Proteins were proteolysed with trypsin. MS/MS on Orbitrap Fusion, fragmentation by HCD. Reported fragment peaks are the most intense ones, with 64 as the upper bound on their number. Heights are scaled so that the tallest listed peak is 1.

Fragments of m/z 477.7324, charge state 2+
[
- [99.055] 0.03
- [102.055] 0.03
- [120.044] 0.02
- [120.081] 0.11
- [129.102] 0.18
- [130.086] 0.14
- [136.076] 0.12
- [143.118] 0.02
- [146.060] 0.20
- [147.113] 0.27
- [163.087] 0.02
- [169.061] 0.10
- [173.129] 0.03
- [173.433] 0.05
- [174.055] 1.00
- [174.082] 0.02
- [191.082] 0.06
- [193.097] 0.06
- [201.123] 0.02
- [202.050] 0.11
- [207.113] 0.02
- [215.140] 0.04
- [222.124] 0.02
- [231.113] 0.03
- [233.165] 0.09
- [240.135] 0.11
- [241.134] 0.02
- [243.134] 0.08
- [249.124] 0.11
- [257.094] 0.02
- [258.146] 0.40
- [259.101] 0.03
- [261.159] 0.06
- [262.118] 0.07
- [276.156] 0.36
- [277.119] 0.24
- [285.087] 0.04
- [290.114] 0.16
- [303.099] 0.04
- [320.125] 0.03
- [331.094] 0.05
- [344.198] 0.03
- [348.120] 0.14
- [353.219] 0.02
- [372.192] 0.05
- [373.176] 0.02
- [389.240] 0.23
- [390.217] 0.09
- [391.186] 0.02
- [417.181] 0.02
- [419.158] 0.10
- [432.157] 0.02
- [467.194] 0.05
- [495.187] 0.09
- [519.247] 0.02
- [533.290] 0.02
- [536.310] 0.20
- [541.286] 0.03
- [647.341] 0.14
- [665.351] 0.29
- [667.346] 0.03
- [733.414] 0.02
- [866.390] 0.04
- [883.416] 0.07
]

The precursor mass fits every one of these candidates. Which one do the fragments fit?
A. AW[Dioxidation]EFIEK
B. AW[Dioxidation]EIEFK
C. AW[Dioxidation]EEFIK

AW[Dioxidation]EFIEK, listed as A. Matched ions (b and y): 8 for A, 6 for B and 6 for C.

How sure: fairly high
Matched peaks: 102.055 -> imm. E, 120.081 -> imm. F, 129.102 -> y1-H2O, 130.086 -> y1-NH3, 147.113 -> y1, 215.140 -> internal IE-CO, 233.165 -> internal FI-CO, 243.134 -> internal IE, 249.124 -> internal EF-CO, 258.146 -> y2-H2O, 261.159 -> internal FI, 262.118 -> a2, 276.156 -> y2, 277.119 -> internal EF, 290.114 -> b2, 320.125 -> internal W[Dioxidation]E-CO, 348.120 -> internal W[Dioxidation]E, 389.240 -> y3, 419.158 -> b3, 495.187 -> internal W[Dioxidation]EF, 519.247 -> internal EFIE, 536.310 -> y4, 647.341 -> y5-H2O, 665.351 -> y5, 866.390 -> y6-NH3, 883.416 -> y6